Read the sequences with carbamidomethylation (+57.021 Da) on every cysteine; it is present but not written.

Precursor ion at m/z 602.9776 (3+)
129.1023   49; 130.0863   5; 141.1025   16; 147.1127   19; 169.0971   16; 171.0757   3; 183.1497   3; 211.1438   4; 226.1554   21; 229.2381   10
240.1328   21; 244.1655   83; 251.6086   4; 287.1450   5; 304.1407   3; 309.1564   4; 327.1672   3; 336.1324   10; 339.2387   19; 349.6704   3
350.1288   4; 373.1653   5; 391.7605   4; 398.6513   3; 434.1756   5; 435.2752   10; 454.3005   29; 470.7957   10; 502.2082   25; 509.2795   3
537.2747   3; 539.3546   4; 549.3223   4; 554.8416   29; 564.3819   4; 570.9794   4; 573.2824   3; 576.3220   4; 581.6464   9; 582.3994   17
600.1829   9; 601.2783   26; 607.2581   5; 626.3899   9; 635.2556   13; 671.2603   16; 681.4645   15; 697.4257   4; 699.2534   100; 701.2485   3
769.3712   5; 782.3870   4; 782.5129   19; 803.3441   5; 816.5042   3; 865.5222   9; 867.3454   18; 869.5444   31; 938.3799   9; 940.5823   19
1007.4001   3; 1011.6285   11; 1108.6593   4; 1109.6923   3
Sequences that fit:
1) RM[Oxidation]S[Phospho]EVPAASTVKPIPK 99%
Modified residues: oxidation on M2 and phosphorylation on S3
Chemical formula: C75H132N21O26PS
Precursor mass error: -0.1 ppm
Bonds covered: 12 of 15
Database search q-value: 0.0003
From protein: Voltage-dependent L-type calcium channel subunit alpha (egl-19, Q8MQA1)
Protein's organism: Caenorhabditis elegans
Measured neutral mass: 1805.911 Da
Order not shown by the fragments: R1-M2, S3-E4, P13-I14
Explained peaks: y1 at 147.1127; y2 at 244.1655; y4 at 454.3005; y5 at 582.3994; y6 at 681.4645; y7 at 782.5129; y7 2+ at 391.7605; y8 at 869.5444; y8 2+ at 435.2752; y9 at 940.5823; y9 2+ at 470.7957; y10 at 1011.6285; y11 at 1108.6593; y11 2+ at 554.8416; b2 at 304.1407; b4 at 600.1829; b5 at 699.2534; b5 2+ at 350.1288; b6 2+ at 398.6513; b7 at 867.3454; b7 2+ at 434.1756; b8 at 938.3799; b14 2+ at 782.3870; y1-H2O at 129.1023; y1-NH3 at 130.0863; y2-H2O at 226.1554; y3-H2O at 339.2387; b3-H3PO4 at 373.1653; b4-H3PO4 at 502.2082; b4-H3PO4 2+ at 251.6086; b5-H3PO4 at 601.2783; b5-CH4SO at 635.2556; b6-H3PO4 2+ at 349.6704; b7-H3PO4 at 769.3712; b7-CH4SO at 803.3441; b9-H2O at 1007.4001; a5 at 671.2603; prec-CH4SO 3+ at 581.6464; int PA-CO at 141.1025; int PA at 169.0971; int PI-CO at 183.1497; int PI at 211.1438; int PAA at 240.1328; int PAAS at 327.1672

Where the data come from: The sample material stems from Caenorhabditis elegans. Experimental condition: material: whole animals, neuronal proteins labelled by TurboID; genotype: pan-neuronal pkc-1(A160E) gain of function; pan-neuronal TurboID; time: young adult; extract: streptavidin-enriched proteins, phosphopeptides. Protein cleavage by trypsin. Instrument: Q Exactive HF; fragmentation: HCD.